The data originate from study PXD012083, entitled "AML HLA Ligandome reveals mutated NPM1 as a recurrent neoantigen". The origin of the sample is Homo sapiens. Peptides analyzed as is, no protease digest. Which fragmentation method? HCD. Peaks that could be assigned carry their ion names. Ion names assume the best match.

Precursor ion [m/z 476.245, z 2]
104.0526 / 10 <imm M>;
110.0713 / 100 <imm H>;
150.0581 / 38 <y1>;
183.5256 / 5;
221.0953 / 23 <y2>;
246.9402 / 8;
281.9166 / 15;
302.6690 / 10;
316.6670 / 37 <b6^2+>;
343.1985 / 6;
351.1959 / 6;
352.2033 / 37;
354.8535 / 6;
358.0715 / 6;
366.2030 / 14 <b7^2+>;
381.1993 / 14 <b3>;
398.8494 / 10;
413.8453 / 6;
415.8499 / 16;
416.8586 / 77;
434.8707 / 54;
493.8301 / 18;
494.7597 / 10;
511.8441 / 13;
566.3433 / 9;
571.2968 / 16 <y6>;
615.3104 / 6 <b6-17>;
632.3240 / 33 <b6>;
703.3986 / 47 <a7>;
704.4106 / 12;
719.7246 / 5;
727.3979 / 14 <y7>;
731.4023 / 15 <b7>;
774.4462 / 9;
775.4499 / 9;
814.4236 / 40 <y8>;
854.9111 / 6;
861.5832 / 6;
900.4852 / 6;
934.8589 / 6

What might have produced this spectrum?
1. HSRPPGVAM, secure